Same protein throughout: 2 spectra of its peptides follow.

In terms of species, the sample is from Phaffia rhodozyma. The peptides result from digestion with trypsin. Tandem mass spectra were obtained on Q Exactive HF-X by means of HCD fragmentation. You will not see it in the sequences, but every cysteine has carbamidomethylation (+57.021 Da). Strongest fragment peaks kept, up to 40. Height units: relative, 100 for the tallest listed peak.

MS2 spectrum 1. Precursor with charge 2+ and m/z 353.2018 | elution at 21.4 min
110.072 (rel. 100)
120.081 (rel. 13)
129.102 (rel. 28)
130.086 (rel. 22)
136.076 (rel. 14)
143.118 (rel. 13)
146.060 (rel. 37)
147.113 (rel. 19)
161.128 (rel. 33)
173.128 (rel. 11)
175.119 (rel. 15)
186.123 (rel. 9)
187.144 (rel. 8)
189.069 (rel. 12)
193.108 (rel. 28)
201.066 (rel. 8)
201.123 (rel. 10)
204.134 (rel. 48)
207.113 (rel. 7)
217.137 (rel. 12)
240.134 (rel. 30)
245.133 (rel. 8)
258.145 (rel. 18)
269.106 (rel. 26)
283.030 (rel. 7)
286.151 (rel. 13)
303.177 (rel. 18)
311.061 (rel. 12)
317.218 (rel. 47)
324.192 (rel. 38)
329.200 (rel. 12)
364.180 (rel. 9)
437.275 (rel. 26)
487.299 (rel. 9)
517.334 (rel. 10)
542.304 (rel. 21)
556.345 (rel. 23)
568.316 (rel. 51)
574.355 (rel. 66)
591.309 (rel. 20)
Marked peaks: 147.113 y_1; 204.134 y_2; 317.218 y_3; 517.334 y_5; 574.355 y_6; 189.069 b_2; 129.102 y_1-H2O; 130.086 y_1-NH3; 186.123 y_2-H2O; 556.345 y_6-H2O; 240.134 internal GTV-H2O; 258.145 internal GTV
Candidate sequences:
1. MGTVIGK	almost certain, 99%

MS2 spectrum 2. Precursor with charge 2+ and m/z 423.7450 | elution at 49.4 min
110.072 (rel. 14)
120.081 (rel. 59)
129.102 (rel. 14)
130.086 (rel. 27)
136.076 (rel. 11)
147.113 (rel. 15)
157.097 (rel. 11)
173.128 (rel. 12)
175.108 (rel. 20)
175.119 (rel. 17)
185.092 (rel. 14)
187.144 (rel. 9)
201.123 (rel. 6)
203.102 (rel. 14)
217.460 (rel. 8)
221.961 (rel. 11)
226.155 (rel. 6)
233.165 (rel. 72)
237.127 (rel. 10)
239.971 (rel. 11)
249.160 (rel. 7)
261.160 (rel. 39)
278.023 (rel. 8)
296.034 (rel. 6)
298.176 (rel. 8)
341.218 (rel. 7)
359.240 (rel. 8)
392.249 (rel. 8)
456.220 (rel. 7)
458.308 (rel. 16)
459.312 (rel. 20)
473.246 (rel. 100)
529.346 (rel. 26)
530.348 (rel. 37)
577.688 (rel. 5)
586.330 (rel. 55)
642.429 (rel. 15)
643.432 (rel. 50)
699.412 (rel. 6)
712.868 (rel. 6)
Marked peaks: 175.119 y_1; 473.246 y_4; 237.127 y_4 2+; 586.330 y_5; 699.412 y_6; 261.160 b_2; 456.220 y_4-NH3; 233.165 a_2; 120.081 imm F
Candidate sequences:
1. FIIPNSR	highly likely, 95%
Looks chimeric with: TTLAVALR/2 at m/z 422.77, with 203.102 b_2; 359.240 y_3; 458.308 y_4; 529.346 y_5; 642.429 y_6

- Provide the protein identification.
  PolyC-binding proteins alphaCP-1 and related KH domain proteins (A0A0F7SRG1).

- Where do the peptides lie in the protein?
  FIIPNSR (205-211), MGTVIGK (212-218).

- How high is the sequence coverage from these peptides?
  14 of 402 residues; coverage 3%.